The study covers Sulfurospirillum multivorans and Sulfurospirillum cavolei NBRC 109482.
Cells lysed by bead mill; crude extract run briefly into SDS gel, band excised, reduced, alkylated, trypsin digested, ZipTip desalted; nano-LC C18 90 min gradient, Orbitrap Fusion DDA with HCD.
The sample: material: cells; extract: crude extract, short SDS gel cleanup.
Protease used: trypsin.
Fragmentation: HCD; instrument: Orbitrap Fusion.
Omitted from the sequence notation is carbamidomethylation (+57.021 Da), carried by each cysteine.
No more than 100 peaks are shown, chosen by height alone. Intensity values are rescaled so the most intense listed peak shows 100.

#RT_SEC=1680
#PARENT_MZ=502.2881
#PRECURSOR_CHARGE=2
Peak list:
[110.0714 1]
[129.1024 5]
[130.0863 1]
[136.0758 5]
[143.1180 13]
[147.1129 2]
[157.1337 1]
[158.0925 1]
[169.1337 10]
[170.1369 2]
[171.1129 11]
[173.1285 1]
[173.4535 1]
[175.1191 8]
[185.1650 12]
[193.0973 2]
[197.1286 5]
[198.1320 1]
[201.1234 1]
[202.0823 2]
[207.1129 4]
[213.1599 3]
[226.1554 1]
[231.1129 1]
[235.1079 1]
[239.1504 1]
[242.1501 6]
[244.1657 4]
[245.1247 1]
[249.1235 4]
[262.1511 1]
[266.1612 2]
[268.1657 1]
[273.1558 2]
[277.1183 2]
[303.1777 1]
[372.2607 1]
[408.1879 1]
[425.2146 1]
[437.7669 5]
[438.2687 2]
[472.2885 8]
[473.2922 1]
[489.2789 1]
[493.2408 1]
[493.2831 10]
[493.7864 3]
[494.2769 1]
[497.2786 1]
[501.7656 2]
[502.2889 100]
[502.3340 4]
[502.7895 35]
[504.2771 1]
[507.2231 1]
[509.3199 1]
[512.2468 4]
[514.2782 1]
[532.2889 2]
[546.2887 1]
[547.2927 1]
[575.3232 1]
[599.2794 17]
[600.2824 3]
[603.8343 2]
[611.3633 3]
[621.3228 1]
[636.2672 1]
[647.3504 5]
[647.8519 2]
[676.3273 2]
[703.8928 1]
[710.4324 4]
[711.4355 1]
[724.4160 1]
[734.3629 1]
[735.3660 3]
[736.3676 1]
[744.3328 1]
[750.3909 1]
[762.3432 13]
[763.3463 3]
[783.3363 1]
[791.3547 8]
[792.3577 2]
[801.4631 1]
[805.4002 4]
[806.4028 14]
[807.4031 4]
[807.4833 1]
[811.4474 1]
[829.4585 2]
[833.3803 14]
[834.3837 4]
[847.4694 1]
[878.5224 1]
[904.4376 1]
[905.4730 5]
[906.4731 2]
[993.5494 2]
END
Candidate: EFVRPLSR, probability 0.98
Modified residues: none; Molecular formula: C45H74N14O12; Precursor mass error: +0.6 ppm; Bond coverage: 5 of 7; Protein match: 2-dehydro-3-deoxyphosphooctonate aldolase (kdsA, A0AA86E3C9); Position in protein: 209-216; Species: Sulfurospirillum multivorans
Interpreted peaks: 502.2889 (p^2); 502.7895 (p^2 M+1); 493.2831 (p-18^2); 472.2885 (y4); 175.1191 (y1); 437.7669 (y7^2); 249.1235 (a2); 710.4324 (y6-17); 611.3633 (y5-17); 493.7864 (p-18^2 M+1); 277.1183 (b2); 829.4585 (b7); 532.2889 (b4); 438.2687 (y7^2 M+1); 158.0925 (y1-17); 245.1247 (y2-17); 262.1511 (y2); 514.2782 (b4-18); 473.2922 (y4 M+1); 711.4355 (y6-17 M+1); 811.4474 (b7-18); 724.4160 (b6-18); 801.4631 (a7)
Likely co-fragmented peptide: VLSGGVDANALHKPK/3 at m/z 502.62, with 147.1129 (y1); 213.1599 (b2); 244.1657 (y2); 372.2607 (y3); 509.3199 (y4); 807.4833 (y7); 878.5224 (y8); 993.5494 (y9)